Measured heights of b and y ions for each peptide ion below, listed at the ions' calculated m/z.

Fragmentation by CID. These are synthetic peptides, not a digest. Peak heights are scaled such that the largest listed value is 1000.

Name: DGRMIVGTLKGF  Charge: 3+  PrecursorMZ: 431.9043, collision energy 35
166.09|100 y(1)
173.06|20 b(2)
283.17|20 y(5)^2+
287.14|140 b(5)^2+
311.68|90 y(6)^2+
329.16|30 b(3)
336.68|470 b(6)^2+
351.20|70 y(3)
361.22|80 y(7)^2+
365.19|80 b(7)^2+
415.71|80 b(8)^2+
417.76|30 y(8)^2+
460.20|50 b(4)
464.29|90 y(4)
536.30|20 b(10)^2+
561.33|1000 y(10)^2+
564.81|70 b(11)^2+
565.33|110 y(5)
573.28|420 b(5)
622.36|300 y(6)
672.35|140 b(6)
721.42|30 y(7)
729.37|10 b(7)

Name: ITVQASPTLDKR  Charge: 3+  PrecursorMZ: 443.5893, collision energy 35
152.11|30 y(2)^2+
215.14|180 b(2)
303.21|80 y(2)
365.22|90 y(6)^2+
408.73|100 y(7)^2+
508.28|240 y(9)^2+
513.30|20 b(5)
531.32|10 y(4)
557.81|1000 y(10)^2+
600.34|10 b(6)
608.34|560 y(11)^2+
729.43|20 y(6)
887.49|10 y(8)

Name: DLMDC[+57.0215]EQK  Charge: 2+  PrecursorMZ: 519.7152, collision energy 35
229.12|310 b(2)
275.17|20 y(2)
360.16|130 b(3)
404.21|30 y(3)
405.66|320 y(6)^2+
462.20|30 y(7)^2+
475.19|60 b(4)
564.24|110 y(4)
635.22|20 b(5)
679.27|590 y(5)
764.26|30 b(6)
810.31|1000 y(6)
892.32|90 b(7)

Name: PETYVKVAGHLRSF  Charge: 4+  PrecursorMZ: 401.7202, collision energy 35
166.09|95 y(1)
227.10|119 b(2)
253.12|48 y(2)
261.66|48 y(4)^2+
296.17|95 y(8)^3+
328.15|143 b(3)
330.18|190 y(5)^2+
338.87|190 y(9)^3+
358.70|167 y(6)^2+
359.69|71 b(6)^2+
361.53|548 b(10)^3+
371.89|71 y(10)^3+
394.21|262 y(7)^2+
409.22|238 y(3)
426.24|143 y(11)^3+
443.75|857 y(8)^2+
444.74|476 b(8)^2+
451.25|48 b(12)^3+
459.93|1000 y(12)^3+
473.26|167 b(9)^2+
480.26|286 b(13)^3+
491.21|405 b(4)
502.94|452 y(13)^3+
507.80|548 y(9)^2+
522.30|762 y(4)
541.79|95 b(10)^2+
557.33|310 y(10)^2+
590.28|143 b(5)
638.86|119 y(11)^2+
659.36|24 y(5)
689.39|24 y(12)^2+
716.38|71 y(6)
718.38|24 b(6)
787.42|71 y(7)
886.49|24 y(8)

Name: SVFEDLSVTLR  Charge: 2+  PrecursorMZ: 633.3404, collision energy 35
187.11|30 b(2)
288.20|80 y(2)
334.18|60 b(3)
389.25|420 y(3)
463.22|60 b(4)
488.32|210 y(4)
540.29|1000 y(9)^2+
575.35|380 y(5)
578.25|60 b(5)
688.44|120 y(6)
691.33|130 b(6)
778.36|80 b(7)
803.46|230 y(7)
877.43|50 b(8)
932.50|150 y(8)
978.48|30 b(9)
1079.57|310 y(9)

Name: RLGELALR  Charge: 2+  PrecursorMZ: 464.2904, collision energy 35
175.12|446 y(1)
270.19|31 b(2)
288.20|31 y(2)
320.69|15 b(6)^2+
327.21|31 b(3)
359.24|31 y(3)
456.26|1000 b(4)
472.32|415 y(4)
569.34|154 b(5)
601.37|15 y(5)
640.38|600 b(6)
658.39|308 y(6)
753.46|723 b(7)
771.47|461 y(7)